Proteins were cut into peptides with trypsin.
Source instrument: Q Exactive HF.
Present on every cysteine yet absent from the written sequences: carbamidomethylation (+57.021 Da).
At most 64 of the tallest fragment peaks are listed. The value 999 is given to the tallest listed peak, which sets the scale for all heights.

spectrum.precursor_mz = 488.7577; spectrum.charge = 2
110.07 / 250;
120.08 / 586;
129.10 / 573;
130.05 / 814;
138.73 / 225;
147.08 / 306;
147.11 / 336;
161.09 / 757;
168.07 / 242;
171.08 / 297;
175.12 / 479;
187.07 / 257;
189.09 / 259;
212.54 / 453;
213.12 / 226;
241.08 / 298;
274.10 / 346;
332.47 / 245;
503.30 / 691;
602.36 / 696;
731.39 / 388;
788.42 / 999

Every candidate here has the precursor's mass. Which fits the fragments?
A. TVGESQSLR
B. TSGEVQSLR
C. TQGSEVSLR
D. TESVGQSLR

Pick B, TSGEVQSLR. Matched b and y ions: 2 for A, 6 for B, 1 for C and 2 for D.

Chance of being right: 99%
Identified fragments: 161.09 a2 | 171.08 b2-H2O | 175.12 y1 | 187.07 int(GE) | 189.09 b2 | 503.30 y4 | 602.36 y5 | 731.39 y6 | 788.42 y7